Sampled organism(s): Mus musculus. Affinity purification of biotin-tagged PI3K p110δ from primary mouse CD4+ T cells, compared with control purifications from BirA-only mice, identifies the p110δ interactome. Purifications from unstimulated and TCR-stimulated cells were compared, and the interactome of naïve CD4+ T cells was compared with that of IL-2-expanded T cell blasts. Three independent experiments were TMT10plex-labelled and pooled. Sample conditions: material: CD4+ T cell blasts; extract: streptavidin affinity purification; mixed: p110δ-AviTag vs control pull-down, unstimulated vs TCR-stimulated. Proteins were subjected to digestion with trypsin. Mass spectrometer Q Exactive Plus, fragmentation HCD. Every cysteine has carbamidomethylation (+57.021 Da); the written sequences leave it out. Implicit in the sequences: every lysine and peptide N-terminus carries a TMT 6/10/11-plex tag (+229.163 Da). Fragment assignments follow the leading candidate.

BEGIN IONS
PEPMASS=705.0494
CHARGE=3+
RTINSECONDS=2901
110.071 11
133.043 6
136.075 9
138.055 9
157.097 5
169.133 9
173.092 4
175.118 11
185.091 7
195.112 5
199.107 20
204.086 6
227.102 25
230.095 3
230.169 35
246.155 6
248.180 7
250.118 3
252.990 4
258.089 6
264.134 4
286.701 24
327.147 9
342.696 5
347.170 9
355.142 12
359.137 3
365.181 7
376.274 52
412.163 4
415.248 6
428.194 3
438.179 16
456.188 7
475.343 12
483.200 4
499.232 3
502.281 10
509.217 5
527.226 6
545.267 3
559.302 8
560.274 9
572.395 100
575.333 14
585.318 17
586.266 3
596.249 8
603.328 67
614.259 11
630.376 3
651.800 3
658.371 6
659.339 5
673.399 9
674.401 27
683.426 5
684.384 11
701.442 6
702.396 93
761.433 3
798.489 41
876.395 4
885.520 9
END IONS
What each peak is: 376.274 is y1, 475.343 is y2, 572.395 is y3, 286.701 is y3(2+), 701.442 is y4, 798.489 is y5, 885.520 is y6, 415.248 is b2, 502.281 is b3, 603.328 is b4, 702.396 is b5, 683.426 is y4-H2O, 585.318 is b4-H2O, 684.384 is b5-H2O, 575.333 is a4, 674.401 is a5, 157.097 is SP-CO internal, 173.092 is TA internal, 185.091 is SP internal, 195.112 is PP internal, 199.107 is PE-CO internal, 227.102 is PE internal, 230.095 is PC-CO internal, 258.089 is PC internal, 355.142 is PPC internal, 359.137 is PCT internal, 456.188 is PPCT internal, 527.226 is PPCTA internal, 614.259 is PPCTAS internal, 133.043 is immonium C(cam), 230.169 is tag ion
Top candidate: GQSTVPPCTASPEPVK
Match probability: 0.99
Calculated mass: 2112.1291 Da
Backbone bonds with an ion: 10 of 15
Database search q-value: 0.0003
Precursor neutral mass: 2112.126 Da
Residues whose order the peaks leave open: G1-Q2, P6-A10